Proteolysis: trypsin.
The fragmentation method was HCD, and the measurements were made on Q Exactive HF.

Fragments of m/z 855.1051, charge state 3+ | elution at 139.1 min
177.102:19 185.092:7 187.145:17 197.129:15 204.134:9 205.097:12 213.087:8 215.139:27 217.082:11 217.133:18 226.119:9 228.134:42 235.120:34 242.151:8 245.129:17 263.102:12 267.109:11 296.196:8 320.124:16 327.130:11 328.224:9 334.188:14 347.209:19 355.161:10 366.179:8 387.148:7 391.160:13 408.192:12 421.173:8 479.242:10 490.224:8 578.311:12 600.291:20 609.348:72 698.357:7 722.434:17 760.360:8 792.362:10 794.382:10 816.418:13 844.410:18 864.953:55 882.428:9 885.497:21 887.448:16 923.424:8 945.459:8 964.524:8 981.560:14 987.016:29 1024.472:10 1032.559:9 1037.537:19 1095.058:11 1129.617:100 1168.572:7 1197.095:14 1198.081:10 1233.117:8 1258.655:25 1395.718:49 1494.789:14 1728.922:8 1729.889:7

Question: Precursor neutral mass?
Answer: It comes to 2562.293 Da, via (m/z − 1.00728) × 3.

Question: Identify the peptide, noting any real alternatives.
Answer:
  VAGFDTPFPHVHEPFYLPTVHR (confidence 0.99)

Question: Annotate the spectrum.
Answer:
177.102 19 int GF-CO
185.092 7 ?
187.145 17 ?
197.129 15 ?
204.134 9 ?
205.097 12 int GF
213.087 8 ?
215.139 27 ?
217.082 11 int DT
217.133 18 int PF-CO
226.119 9 ?
228.134 42 b3
235.120 34 int PH
242.151 8 ?
245.129 17 int PF
263.102 12 int FD
267.109 11 int HE
296.196 8 ?
320.124 16 int GFD
327.130 11 ?
328.224 9 ?
334.188 14 int PHV
347.209 19 ?
355.161 10 ?
366.179 8 int VHE
387.148 7 ?
391.160 13 int AGFD
408.192 12 int PFY
421.173 8 int GFDT
479.242 10 int PFPH
490.224 8 b5
578.311 12 int PFPHV
600.291 20 int PHVHE
609.348 72 y5
698.357 7 y11^2+
722.434 17 y6
760.360 8 ?
792.362 10 ?
794.382 10 ?
816.418 13 y13^2+
844.410 18 ?
864.953 55 y14^2+
882.428 9 ?
885.497 21 y7
887.448 16 ?
923.424 8 ?
945.459 8 ?
964.524 8 ?
981.560 14 ?
987.016 29 y16^2+
1024.472 10 ?
1032.559 9 y8
1037.537 19 y17^2+
1095.058 11 y18^2+
1129.617 100 y9
1168.572 7 b11
1197.095 14 y20^2+
1198.081 10 ?
1233.117 8 ?
1258.655 25 y10
1395.718 49 y11
1494.789 14 y12
1728.922 8 y14
1729.889 7 ?

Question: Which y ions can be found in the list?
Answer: y5, y6, y7, y8, y9, y10, y11, y12, y13, y14, y16, y17, y18 and y20.

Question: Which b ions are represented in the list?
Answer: b3, b5 and b11.